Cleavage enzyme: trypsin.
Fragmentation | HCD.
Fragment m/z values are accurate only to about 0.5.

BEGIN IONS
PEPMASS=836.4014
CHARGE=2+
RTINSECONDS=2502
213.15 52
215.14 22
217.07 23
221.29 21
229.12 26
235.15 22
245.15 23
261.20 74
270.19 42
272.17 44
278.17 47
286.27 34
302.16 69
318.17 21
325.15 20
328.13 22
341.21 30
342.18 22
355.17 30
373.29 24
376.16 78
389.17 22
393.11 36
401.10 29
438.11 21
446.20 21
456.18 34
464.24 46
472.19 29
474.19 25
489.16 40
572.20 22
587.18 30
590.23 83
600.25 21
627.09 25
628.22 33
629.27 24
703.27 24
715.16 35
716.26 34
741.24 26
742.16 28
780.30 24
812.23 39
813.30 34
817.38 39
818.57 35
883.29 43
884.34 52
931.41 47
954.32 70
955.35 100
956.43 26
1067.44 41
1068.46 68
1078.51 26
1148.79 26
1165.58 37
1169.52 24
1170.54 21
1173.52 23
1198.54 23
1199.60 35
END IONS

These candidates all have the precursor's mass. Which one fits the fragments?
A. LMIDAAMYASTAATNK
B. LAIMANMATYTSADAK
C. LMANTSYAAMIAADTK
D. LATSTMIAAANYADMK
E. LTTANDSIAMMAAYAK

Pick D, LATSTMIAAANYADMK.

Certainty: very likely, 90%
Fragment ions: [(278.17, "y2"), (393.11, "y3"), (464.24, "y4"), (627.09, "y5"), (741.24, "y6"), (812.23, "y7"), (883.29, "y8"), (954.32, "y9"), (1067.44, "y10"), (1198.54, "y11"), (600.25, "y11^2"), (780.30, "y15^2"), (474.19, "b5"), (931.41, "b10"), (355.17, "b4-18"), (456.18, "b5-18"), (587.18, "b6-18"), (446.20, "a5")]